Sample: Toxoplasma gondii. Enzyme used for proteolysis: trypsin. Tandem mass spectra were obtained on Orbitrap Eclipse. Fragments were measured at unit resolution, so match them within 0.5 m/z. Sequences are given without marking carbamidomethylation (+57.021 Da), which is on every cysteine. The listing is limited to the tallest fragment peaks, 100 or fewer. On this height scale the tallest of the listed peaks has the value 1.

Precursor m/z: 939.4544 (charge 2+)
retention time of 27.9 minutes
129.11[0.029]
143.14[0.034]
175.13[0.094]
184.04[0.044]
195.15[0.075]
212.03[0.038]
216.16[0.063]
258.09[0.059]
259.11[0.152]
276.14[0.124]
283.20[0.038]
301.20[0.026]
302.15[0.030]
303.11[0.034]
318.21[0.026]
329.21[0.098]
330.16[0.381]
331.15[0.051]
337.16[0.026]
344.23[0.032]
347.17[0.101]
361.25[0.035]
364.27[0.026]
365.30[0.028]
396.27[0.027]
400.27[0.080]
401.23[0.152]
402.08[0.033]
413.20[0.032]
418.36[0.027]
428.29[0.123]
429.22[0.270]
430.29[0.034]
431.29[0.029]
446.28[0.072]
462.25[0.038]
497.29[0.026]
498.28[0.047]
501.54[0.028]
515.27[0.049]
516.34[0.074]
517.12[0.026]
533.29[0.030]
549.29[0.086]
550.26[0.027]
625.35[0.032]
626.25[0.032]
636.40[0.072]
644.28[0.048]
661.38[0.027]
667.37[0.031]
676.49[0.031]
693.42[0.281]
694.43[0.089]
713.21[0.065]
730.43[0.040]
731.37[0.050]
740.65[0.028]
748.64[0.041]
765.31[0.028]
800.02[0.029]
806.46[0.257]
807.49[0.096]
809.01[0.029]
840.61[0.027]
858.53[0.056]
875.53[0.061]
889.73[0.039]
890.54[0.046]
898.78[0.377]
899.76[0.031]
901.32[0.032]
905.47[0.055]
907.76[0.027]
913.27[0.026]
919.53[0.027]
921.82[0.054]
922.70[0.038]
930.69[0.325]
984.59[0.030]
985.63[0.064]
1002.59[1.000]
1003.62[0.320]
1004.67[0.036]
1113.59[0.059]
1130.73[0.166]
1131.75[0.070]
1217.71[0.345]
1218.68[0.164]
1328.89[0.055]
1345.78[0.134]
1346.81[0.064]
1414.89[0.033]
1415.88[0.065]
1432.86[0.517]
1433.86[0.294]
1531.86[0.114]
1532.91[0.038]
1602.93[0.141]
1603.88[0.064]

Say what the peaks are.
* 175.13 = y1
* 361.25 = y3
* 462.25 = y4
* 549.29 = y5
* 636.40 = y6
* 693.42 = y7
* 806.46 = y8
* 905.47 = y9
* 1002.59 = y10
* 1130.73 = y11
* 1217.71 = y12
* 1345.78 = y13
* 1432.86 = y14
* 1531.86 = y15
* 1602.93 = y16
* 875.53 = y17^2
* 276.14 = b2
* 347.17 = b3
* 446.28 = b4
* 533.29 = b5
* 661.38 = b6
* 344.23 = y3-NH3
* 984.59 = y10-H2O
* 985.63 = y10-NH3
* 1113.59 = y11-NH3
* 258.09 = b2-H2O
* 259.11 = b2-NH3
* 329.21 = b3-H2O
* 330.16 = b3-NH3
* 428.29 = b4-H2O
* 429.22 = b4-NH3
* 515.27 = b5-H2O
* 516.34 = b5-NH3
* 644.28 = b6-NH3
* 730.43 = b7-H2O
* 731.37 = b7-NH3
* 858.53 = b8-H2O
* 418.36 = a4
* 930.69 = p-H2O^2
* 430.29 = b4-NH3 13C
* 550.26 = y5 13C
* 694.43 = y7 13C
* 807.49 = y8 13C
* 1003.62 = y10 13C
* 1131.75 = y11 13C
* 1218.68 = y12 13C
* 1346.81 = y13 13C
* 1433.86 = y14 13C
* 1532.91 = y15 13C
* 1603.88 = y16 13C

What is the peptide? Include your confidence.
QM(+15.99)AVSQSQPVLGSSTGER
Confidence: almost certain, 99%
Competing matches: none in contention

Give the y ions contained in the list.
y1, y3, y4, y5, y6, y7, y8, y9, y10, y11, y12, y13, y14, y15, y16 and y17.

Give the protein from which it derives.
Uncharacterized protein (TGME49_292950, A0A125YMU5), residues 1145 to 1162.

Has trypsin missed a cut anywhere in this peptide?
No, none.

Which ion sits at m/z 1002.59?
m/z 1002.59 is due to y10, that is, the last 10 residues (PVLGSSTGER), charge 1+.